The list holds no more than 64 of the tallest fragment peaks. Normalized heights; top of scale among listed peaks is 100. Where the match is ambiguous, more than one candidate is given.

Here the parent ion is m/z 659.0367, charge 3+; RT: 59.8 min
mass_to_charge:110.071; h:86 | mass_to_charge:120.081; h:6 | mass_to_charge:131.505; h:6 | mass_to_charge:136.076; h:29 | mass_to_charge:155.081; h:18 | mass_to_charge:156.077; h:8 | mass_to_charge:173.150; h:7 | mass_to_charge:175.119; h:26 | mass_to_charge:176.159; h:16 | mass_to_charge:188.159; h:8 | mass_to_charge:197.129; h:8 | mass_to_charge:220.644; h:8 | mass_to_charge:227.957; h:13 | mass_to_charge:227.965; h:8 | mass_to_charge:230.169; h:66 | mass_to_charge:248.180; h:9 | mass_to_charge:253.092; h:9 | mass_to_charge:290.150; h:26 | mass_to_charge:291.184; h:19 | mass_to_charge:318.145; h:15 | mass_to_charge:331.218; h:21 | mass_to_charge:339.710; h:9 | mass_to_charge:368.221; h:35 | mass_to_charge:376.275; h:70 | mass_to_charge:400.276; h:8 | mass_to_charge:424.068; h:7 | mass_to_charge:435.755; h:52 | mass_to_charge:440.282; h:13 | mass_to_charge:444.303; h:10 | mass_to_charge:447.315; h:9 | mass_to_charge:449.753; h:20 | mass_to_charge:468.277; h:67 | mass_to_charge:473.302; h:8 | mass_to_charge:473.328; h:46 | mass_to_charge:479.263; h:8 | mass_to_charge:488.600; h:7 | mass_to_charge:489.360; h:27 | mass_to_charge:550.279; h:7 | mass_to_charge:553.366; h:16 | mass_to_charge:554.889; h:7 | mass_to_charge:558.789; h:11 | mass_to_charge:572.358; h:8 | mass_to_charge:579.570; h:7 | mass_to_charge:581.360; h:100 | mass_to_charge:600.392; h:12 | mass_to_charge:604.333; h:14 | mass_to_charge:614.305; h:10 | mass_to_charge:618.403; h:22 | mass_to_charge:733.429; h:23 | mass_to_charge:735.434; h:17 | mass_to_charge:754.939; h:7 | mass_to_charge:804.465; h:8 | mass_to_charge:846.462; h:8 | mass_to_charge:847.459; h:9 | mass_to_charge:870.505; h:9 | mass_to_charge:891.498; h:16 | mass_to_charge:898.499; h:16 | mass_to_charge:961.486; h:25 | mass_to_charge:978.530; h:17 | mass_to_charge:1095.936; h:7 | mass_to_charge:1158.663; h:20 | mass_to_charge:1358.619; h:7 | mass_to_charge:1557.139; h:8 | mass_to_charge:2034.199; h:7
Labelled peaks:
- imm H, 110.071
- imm Y, 136.076
- PG internal, 155.081
- whole tag, 230.169
- b3^2, 291.184
- PGY internal, 318.145
- b1, 331.218
- b4^2, 339.710
- b5^2, 368.221
- y1, 376.275
- a2, 440.282
- b6^2, 449.753
- b2, 468.277
- y2, 489.360
- a3, 553.366
- b3, 581.360
- y3-18, 600.392
- y3, 618.403
- y4, 733.429
- b5, 735.434
- y5, 804.465
- a6, 870.505
- y6, 891.498
- b6, 898.499
- y7, 978.530
Top hit: [TMT6plex]-THLPGYVSSADELK[TMT6plex] - very high
Molecular formula: C83[13C]8H145N19[15N]2O27
Precursor mass error: +2.8 ppm
Intensity explained: 61%
Bond coverage: 13 of 13
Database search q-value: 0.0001
Protein match: Peroxiredoxin-5 (Prx5, Q960M4)
Residues: 82-95
Residues the ladder does not order: none

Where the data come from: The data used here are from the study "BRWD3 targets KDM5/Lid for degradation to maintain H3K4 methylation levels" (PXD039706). The sample originates from Drosophila melanogaster. Proteolysis: trypsin. Note that the data were acquired on Orbitrap Fusion with HCD fragmentation.